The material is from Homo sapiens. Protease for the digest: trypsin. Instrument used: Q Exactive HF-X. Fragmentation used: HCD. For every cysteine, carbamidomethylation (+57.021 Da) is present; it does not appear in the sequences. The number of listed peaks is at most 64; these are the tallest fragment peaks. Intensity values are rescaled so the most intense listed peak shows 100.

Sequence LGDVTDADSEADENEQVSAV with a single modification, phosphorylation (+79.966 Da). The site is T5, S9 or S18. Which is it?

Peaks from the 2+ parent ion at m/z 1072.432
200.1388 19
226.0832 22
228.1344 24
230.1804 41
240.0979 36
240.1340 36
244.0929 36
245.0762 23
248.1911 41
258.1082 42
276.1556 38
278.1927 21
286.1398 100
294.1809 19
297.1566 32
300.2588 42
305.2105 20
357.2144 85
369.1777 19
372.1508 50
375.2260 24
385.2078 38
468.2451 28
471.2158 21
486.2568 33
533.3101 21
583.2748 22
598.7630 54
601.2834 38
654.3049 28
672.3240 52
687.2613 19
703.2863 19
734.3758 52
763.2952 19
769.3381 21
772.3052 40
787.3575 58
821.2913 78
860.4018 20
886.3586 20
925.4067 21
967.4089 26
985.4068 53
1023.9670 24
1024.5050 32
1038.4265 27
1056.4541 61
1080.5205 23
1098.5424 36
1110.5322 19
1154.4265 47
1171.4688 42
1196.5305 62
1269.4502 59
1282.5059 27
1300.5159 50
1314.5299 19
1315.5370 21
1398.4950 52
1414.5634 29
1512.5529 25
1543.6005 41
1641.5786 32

The site that agrees with b6+ at 601.2834, b7+ at 672.3240 and b8+ at 787.3575 is S9 and not T5. When tested against b11+ at 1154.4265, b12+ at 1269.4502 and b13+ at 1398.4950, the placement at S9 holds and the placement at S18 does not. The residue carrying it is S9: LGDVTDADS(+79.97)EADENEQVSAV.

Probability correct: 98%
What each peak is: y3+ = 276.1556 | y4+ = 375.2260 | y14+ = 1543.6005 | b3+ = 286.1398 | b4+ = 385.2078 | b5+ = 486.2568 | b6+ = 601.2834 | b7+ = 672.3240 | b8+ = 787.3575 | b11+ = 1154.4265 | b12+ = 1269.4502 | b13+ = 1398.4950 | b14+ = 1512.5529 | b15+ = 1641.5786 | y4-H2O+ = 357.2144 | b5-H2O+ = 468.2451 | b6-H2O+ = 583.2748 | b7-H2O+ = 654.3049 | b8-H2O+ = 769.3381 | b10-H3PO4+ = 985.4068 | b11-H3PO4+ = 1056.4541 | b12-H3PO4+ = 1171.4688 | b13-H3PO4+ = 1300.5159 | b14-H3PO4+ = 1414.5634 | int. QV-CO = 200.1388 | int. EN-H2O = 226.0832 | int. QV = 228.1344 | int. EQ-H2O = 240.0979 | int. EN = 244.0929 | int. DE = 245.0762 | int. EQ = 258.1082 | int. NEQ = 372.1508